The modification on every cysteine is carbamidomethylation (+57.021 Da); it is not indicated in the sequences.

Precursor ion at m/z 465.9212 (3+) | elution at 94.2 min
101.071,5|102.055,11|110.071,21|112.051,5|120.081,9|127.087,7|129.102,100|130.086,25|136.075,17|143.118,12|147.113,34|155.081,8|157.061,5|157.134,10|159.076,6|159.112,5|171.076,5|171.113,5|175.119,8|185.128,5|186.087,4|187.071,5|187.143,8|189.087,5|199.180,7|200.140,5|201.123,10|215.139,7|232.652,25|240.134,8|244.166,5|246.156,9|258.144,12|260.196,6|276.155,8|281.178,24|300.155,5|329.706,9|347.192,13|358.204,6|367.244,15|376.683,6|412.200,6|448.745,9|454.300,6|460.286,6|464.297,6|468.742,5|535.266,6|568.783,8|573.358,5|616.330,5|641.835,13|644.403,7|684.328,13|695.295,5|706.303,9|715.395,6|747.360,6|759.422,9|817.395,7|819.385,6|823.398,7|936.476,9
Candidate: LKEEHDALLAEK, secure
Modifications: none
Precursor mass error: +0.9 ppm
Intensity explained: 47%
Cleavages seen: 9 of 11
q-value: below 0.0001
Protein: threonine--tRNA ligase (tars1, A8KC60)
Interpreted peaks:
102.055,imm. E
110.071,imm. H
129.102,y1-18
130.086,y1-17
147.113,y1
258.144,y2-18
276.155,y2
300.155,internal DAL
347.192,y3
376.683,b6^2+
412.200,b7^2+
448.745,y8^2+
468.742,b8^2+
568.783,y10-18^2+
573.358,y5
641.835,y11^2+
644.403,y6
759.422,y7
823.398,b7
936.476,b8

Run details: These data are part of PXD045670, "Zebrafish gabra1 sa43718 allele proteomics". Organism(s): Danio rerio. Digestion of the proteins employed trypsin. Spectra were acquired on Q Exactive.